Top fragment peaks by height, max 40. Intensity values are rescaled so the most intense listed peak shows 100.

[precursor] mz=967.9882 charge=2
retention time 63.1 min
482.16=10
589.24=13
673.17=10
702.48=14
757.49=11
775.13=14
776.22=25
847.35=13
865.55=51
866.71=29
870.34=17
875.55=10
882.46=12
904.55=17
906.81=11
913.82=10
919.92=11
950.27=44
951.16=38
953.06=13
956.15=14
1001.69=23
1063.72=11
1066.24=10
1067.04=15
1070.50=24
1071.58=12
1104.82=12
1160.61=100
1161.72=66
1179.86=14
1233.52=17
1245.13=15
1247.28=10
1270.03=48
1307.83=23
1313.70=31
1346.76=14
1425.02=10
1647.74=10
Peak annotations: 589.24 is y4+, 702.48 is y5+, 865.55 is y6+, 1063.72 is y8+, 1160.61 is y9+, 1307.83 is y10+, 775.13 is b8+, 1070.50 is b11+, 1233.52 is b12+, 1346.76 is b13+, 1647.74 is b15+, 847.35 is y6-H2O+, 866.71 is y6+ iso1, 1071.58 is b11+ iso1, 1161.72 is y9+ iso1
Proposed peptides: {"AGPASDQ[Deamidated]FPVVYIWDIR": "probable"}
Formula: C91H131N21O26 | Calculated mass: 1933.9574 Da | Matched intensity: 48% | Bond coverage: 7 of 16 | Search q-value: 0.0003 | Order not shown by the fragments: A1-Q7, W14-D15, I16-R17

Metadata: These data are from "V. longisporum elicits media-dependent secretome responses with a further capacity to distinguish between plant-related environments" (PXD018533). The sample is from Verticillium longisporum. Proteolysis: trypsin. Tandem mass spectra were obtained on LTQ Orbitrap Velos by means of CID fragmentation. Expect fragment mass errors of up to 0.5 m/z.